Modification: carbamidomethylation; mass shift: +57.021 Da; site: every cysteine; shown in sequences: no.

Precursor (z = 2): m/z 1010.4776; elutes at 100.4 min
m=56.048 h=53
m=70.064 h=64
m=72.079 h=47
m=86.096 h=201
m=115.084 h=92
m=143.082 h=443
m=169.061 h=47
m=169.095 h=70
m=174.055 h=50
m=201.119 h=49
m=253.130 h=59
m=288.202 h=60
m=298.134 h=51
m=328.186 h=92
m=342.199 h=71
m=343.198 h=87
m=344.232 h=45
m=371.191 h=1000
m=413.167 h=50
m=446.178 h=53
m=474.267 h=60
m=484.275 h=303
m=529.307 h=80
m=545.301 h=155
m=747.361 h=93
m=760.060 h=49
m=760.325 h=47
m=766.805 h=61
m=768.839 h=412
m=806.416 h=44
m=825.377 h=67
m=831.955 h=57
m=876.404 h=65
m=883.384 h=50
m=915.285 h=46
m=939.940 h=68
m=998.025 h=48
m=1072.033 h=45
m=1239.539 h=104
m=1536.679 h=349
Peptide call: [Carbamyl]-VLDLPAEDTFESDADALR 0.90
Theoretical neutral mass: 2018.9433 Da
From protein: Large ribosomal subunit protein uL3 (rplC, I3R7Q9)
Position in protein: 113-130
Taxon: Haloferax mediterranei
Neutral mass: 2018.941 Da
Peak assignments: 371.191 is b3 | 143.082 is b1 | 768.839 is y14++ | 1536.679 is y14 | 484.275 is b4 | 86.096 is imm L/I | 545.301 is y5 | 1239.539 is y11 | 747.361 is y7 | 343.198 is a3 | 342.199 is internal-LDL | 169.095 is internal-PA | 825.377 is y15++ | 876.404 is y8 | 70.064 is imm P | 474.267 is y4 | 288.202 is y2 | 413.167 is internal-PAED | 72.079 is imm V | 760.325 is y14-NH3++

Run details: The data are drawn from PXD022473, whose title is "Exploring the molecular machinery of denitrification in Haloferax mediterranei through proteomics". Material from Haloferax mediterranei ATCC 33500 was analysed. The proteins underwent trypsin digestion. Fragmentation method: CID.